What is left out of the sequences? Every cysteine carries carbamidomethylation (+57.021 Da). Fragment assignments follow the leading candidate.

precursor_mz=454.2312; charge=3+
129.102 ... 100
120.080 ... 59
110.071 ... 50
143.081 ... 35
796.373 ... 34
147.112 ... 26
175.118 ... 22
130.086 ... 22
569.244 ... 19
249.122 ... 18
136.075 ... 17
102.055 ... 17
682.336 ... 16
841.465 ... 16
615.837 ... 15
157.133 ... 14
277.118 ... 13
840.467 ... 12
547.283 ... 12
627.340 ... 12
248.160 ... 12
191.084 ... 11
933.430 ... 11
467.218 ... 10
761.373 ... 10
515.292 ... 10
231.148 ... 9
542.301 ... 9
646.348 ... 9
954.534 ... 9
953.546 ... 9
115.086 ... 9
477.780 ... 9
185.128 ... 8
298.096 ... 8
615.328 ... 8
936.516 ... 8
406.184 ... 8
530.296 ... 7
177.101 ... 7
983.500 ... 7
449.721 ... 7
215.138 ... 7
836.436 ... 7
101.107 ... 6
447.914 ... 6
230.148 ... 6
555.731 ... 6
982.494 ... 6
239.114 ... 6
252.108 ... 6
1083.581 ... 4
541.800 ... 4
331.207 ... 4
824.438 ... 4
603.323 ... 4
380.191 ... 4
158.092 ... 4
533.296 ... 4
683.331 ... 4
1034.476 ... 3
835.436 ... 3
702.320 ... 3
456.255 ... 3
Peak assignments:
- 110.071: immonium H
- 136.075: immonium Y
- 157.133: a2
- 158.092: y1-NH3
- 175.118: y1
- 185.128: b2
- 406.184: y3
- 467.218: y7²⁺
- 569.244: y4
- 682.336: y5
- 796.373: y6
- 933.430: y7
- 1034.476: y8
Proposed peptide: IAAATHNIYACR (confident, 99%)
Error: +0.0 ppm | Intensity explained: 26% | Cleavages seen: 8 of 11 | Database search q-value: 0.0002 | Taxon: Mytilus edulis | Precursor neutral mass: 1359.672 Da | Order not shown by the fragments: I1-A2, A10-C11

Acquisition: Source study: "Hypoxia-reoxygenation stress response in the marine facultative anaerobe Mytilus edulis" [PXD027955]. The sample was sourced from Mytilus edulis. Conditions of this sample: material: digestive gland mitochondria; extract: phosphoprotein enrichment; treatment: hypoxia-reoxygenation (10 min anoxia, 15 min reoxygenation). Digestion enzyme: trypsin. Source instrument: Q Exactive.